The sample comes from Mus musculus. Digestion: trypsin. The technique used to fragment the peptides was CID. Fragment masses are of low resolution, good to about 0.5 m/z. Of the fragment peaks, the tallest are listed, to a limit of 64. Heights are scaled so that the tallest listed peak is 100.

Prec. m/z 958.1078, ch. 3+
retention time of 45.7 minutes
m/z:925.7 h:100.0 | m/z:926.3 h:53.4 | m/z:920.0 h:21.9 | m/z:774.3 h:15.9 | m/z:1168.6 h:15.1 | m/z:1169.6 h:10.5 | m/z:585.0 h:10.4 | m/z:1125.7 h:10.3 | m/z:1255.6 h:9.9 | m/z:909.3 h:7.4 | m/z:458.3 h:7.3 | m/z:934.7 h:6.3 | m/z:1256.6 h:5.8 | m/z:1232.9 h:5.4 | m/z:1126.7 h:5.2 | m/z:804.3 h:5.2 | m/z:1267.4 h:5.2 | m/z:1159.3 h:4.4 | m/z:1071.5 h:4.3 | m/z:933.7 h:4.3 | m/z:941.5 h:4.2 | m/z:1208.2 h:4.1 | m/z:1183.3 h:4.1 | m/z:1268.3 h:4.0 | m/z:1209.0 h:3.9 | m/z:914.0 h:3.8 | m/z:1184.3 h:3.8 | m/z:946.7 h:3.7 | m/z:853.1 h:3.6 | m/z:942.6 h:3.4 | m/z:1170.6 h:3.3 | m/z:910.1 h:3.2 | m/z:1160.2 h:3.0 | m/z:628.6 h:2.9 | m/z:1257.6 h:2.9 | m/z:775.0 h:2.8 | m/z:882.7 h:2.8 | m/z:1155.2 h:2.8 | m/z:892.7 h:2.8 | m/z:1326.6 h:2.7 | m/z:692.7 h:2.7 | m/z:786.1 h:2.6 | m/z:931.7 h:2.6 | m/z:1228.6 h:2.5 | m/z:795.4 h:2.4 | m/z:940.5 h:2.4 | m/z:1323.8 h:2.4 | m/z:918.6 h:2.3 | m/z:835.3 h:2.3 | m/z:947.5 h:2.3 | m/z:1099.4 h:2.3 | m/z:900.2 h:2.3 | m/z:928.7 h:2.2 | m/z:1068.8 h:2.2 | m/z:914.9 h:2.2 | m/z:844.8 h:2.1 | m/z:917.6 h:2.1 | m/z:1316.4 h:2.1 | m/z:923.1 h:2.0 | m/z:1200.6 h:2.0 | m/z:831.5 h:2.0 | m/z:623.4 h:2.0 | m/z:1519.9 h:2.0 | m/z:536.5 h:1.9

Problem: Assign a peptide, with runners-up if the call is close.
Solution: KLS[Phospho]VDNNTSATDYKSPPAENSDSPVR (confidence 95%)

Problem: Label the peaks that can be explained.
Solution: 458.3 (y4); 585.0 (y11++); 623.4 (b5); 774.3 (y7 or y14++); 917.6 (y17++); 925.7 (prec-H3PO4+++); 1071.5 (y10); 1125.7 (y21++); 1159.3 (b22-H3PO4++); 1168.6 (y11); 1169.6 (y11 iso1); 1183.3 (y22++); 1208.2 (b22++); 1228.6 (b12-H3PO4); 1255.6 (y12); 1256.6 (y12 iso1); 1323.8 (y25-H3PO4++); 1326.6 (b12); 1519.9 (b14-H3PO4)